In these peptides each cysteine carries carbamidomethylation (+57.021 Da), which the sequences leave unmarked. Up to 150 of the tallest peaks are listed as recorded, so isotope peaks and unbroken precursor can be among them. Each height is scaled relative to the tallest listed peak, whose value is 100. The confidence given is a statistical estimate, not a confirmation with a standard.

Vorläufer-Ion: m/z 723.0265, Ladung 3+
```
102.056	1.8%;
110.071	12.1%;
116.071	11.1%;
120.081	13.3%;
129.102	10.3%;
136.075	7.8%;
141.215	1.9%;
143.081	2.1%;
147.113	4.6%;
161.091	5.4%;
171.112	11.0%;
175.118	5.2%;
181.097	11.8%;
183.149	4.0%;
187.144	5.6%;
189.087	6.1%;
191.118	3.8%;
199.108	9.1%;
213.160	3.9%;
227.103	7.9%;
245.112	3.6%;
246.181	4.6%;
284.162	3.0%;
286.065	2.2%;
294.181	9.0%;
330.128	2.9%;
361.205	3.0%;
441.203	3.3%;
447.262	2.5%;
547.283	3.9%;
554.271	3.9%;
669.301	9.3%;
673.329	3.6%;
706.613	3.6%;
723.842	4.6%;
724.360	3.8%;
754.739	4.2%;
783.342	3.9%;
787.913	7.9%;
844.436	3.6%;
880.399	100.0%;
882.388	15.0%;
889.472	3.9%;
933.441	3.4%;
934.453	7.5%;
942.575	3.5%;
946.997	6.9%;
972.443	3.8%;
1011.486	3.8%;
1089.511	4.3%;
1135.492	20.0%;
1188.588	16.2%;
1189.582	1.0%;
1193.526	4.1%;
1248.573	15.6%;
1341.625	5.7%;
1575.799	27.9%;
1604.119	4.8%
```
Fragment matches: 175.118 y(1)+; 554.271 y(4)+; 669.301 y(5)+; 783.342 y(6)+; 880.399 y(7)+; 933.441 y(16)++; 189.087 b(2)+; 1188.588 b(11)+; 284.162 b(3)-H2O+; 161.091 a(2)+; 110.071 H immonium; 120.081 F immonium; 1189.582 b(11)+ isotope
Assignment: STIGAFLHFDVVPNDMTFR, probability 90%
Modified residues: none
Elemental formula: C99H147N25O28S
Monoisotopic mass: 2166.0568 Da
Precursor error: +0.4 ppm
Intensity explained: 39%
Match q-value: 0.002
Precursor neutral mass: 2166.058 Da
Residues the ladder does not order: S1-T2, G4-V11, M16-F18

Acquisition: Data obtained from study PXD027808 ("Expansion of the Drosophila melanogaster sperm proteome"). Origin (species): Drosophila melanogaster. Sample conditions: strain: w1118; material: sperm from seminal vesicles; time: 7 days old; medium: cornmeal medium. Proteolysis was carried out with trypsin. Spectra from Q Exactive.